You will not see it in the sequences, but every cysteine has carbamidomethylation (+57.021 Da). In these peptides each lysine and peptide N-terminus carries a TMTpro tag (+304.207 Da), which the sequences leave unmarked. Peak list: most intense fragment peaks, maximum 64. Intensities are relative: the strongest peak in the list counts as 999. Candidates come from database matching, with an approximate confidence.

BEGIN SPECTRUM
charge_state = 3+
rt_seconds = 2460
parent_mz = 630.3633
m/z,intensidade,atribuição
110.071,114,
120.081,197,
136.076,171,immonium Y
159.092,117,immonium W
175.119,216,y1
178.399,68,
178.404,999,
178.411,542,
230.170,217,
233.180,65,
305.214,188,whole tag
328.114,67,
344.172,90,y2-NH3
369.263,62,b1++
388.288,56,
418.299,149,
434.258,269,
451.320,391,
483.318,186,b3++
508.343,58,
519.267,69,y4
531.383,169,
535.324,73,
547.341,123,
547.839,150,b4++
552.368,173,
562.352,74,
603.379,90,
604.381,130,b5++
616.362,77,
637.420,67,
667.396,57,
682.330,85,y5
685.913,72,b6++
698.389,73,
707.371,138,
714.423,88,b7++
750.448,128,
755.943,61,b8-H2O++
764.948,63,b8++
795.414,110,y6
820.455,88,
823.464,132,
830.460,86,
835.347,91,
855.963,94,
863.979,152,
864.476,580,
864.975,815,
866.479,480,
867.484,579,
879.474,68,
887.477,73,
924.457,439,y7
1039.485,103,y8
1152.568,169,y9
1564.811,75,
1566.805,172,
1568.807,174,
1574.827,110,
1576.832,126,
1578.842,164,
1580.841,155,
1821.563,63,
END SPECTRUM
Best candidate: KLDELYGTWR
Certainty: 0.99
Share of listed intensity explained: 23%
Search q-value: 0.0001
From protein: Large ribosomal subunit protein uL4 (RPL4, P36578)
Protein's organism: Homo sapiens
Measured neutral mass: 1888.068 Da
Order not shown by the fragments: none

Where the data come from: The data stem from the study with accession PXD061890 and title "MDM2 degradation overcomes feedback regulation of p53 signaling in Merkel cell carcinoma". Source species: Homo sapiens. The peptides result from digestion with trypsin. Which instrument and fragmentation? Orbitrap Fusion Lumos and HCD.